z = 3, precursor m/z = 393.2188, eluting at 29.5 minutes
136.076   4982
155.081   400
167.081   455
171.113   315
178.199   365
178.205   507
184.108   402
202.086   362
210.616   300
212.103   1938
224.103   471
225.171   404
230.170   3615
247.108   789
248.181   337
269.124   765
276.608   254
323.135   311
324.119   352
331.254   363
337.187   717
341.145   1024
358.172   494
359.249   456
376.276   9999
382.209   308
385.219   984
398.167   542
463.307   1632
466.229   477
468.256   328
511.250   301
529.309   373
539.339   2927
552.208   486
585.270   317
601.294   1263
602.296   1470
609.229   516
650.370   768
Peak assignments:
y1+ +K(+229.16) 376.28
y2+ +Y 539.34
b2+ +LG 171.11
b4+ +PN 382.21
b5+ +E 511.25
y1-NH3+ 359.25
y3-NH3+ 650.37
int(GP) 155.08
int(PN-CO) 184.11
int(PN) 212.10
int(GPN) 269.12
int(PNE-H2O) 323.14
int(PNE) 341.15
int(GPNE) 398.17
Y immonium 136.08
intact tag 230.17
Putative peptide: LGPNEQYK(+229.16)
Confidence: high
Other possibilities: none found
PTMs: a TMT 6/10/11-plex tag on K8
Mass error: +0.3 ppm
Matched intensity: 67%
Cleavages seen: 5 of 7
Species: Mus musculus
Observed mass: 1176.635 Da
Order not shown by the fragments: L1-G2, P3-N4

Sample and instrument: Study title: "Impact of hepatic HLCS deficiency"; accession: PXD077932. Species of origin: Mus musculus. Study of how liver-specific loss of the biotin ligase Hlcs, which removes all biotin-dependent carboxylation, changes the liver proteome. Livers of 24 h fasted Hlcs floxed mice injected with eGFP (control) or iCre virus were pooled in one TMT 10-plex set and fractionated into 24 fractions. The proteins had been digested by trypsin. Tandem mass spectra were obtained on Orbitrap Fusion Lumos by means of HCD fragmentation.